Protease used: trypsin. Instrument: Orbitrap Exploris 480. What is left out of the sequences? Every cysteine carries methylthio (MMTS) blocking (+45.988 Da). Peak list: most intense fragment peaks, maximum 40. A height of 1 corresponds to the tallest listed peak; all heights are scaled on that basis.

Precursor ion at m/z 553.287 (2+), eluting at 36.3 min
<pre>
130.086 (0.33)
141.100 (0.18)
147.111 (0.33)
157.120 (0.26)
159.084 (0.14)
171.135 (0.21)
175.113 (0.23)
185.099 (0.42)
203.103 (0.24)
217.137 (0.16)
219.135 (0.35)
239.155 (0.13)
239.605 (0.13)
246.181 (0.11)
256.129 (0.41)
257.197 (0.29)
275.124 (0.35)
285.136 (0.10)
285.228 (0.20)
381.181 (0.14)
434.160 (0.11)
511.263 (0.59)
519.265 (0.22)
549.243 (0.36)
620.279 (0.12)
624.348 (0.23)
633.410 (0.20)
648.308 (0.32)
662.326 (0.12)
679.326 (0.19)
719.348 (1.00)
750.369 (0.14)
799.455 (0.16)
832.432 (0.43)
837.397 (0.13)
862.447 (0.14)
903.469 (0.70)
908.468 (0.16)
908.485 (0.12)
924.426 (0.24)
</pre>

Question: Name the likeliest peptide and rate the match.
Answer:
1. TTAIAEAWSR (confidence 99%)

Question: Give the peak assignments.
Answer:
203.103 → b2
256.129 → b3-18
519.265 → y4
648.308 → y5
719.348 → y6
832.432 → y7
903.469 → y8